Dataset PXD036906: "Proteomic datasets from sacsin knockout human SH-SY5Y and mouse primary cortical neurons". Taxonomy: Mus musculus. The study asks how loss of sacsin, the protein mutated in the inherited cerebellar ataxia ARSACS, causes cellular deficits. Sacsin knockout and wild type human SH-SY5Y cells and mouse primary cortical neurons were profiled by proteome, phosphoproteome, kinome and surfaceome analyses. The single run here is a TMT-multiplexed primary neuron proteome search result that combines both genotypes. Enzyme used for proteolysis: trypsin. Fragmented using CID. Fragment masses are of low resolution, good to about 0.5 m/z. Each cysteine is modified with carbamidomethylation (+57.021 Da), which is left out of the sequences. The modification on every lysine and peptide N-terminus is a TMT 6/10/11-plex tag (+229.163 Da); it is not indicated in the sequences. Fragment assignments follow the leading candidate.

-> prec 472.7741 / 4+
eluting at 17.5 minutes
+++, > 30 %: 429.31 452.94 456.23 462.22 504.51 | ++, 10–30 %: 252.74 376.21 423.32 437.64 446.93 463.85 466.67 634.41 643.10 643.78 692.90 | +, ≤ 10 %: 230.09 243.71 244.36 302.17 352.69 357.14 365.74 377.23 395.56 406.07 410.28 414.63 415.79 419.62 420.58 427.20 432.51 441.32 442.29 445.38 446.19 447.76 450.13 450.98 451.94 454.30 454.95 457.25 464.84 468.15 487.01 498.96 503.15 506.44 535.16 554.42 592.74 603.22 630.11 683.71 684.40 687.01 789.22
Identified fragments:
| m/z | ion |
|---|---|
| 376.21 | y1+ |
| 504.51 | y2+ |
| 252.74 | y2++ |
| 302.17 | y3++ |
| 592.74 | b6++ |
| 643.10 | b7++ |
| 429.31 | b7+++ |
| 692.90 | b8++ |
| 462.22 | b8+++ |
| 634.41 | b7-H2O++ |
| 377.23 | y1+ iso1 |
Hits:
#1 SKHEEDTVQK (95%)
Monoisotopic mass: 1887.0670 Da
Mass error: +0.1 ppm
Matched intensity: 49%
Backbone bonds with an ion: 4 of 9
Order not shown by the fragments: S1-D6